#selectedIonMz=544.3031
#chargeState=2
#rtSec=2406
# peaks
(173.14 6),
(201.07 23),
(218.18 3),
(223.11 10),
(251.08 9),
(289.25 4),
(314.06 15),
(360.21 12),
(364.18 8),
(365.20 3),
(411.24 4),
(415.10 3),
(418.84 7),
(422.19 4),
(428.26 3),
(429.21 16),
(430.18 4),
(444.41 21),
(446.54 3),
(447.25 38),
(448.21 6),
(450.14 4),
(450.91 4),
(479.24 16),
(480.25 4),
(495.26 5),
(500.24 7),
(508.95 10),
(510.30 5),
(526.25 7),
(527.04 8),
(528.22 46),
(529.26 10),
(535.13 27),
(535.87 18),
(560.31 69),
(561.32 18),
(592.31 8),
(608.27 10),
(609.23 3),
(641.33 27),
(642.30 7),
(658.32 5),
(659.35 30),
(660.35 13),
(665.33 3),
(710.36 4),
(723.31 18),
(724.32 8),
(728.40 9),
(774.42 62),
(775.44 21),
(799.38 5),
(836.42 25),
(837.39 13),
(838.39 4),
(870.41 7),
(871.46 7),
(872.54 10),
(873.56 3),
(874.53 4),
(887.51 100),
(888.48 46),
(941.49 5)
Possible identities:
- AELDVLSAAAK | almost certain, 99%
Modified residues: none
Calculated mass: 1086.5921 Da
Error: -0.4 ppm
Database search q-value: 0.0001
From protein: Uncharacterized protein (CHLRE_06g255100v5, A0A2K3DMB8)
Protein positions: 218-228
Taxon: Chlamydomonas reinhardtii
Residues the ladder does not order: none
Labelled peaks: 218.18 [y2] | 289.25 [y3] | 360.21 [y4] | 447.25 [y5] | 560.31 [y6] | 659.35 [y7] | 774.42 [y8] | 887.51 [y9] | 444.41 [y9^2+] | 508.95 [y10^2+] | 201.07 [b2] | 314.06 [b3] | 429.21 [b4] | 528.22 [b5] | 641.33 [b6] | 728.40 [b7] | 799.38 [b8] | 870.41 [b9] | 941.49 [b10] | 411.24 [b4-H2O] | 510.30 [b5-H2O] | 710.36 [b7-H2O] | 173.14 [a2] | 535.13 [parent-H2O^2+] | 448.21 [y5 13C] | 529.26 [b5 13C] | 561.32 [y6 13C] | 660.35 [y7 13C] | 775.44 [y8 13C] | 888.48 [y9 13C]

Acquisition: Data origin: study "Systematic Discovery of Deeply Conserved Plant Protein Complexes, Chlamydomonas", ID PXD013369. The sample was obtained from Chlamydomonas reinhardtii. Co-fractionation mass spectrometry (CF-MS) of Chlamydomonas reinhardtii native protein extracts, used to find conserved plant protein complexes. Whole-organism extract of strain UTEX 90 was separated by size exclusion and by ion exchange chromatography. An attempted nuclear extract of the cell-wall-less strain UTEX 2337 was separated by size exclusion. Each fraction was analysed by LC-MS/MS. The sample: run type: fraction series; material: whole cells; fraction: 50. Protease used: trypsin. Fragmented using CID. Fragments were measured at unit resolution, so match them within 0.5 m/z.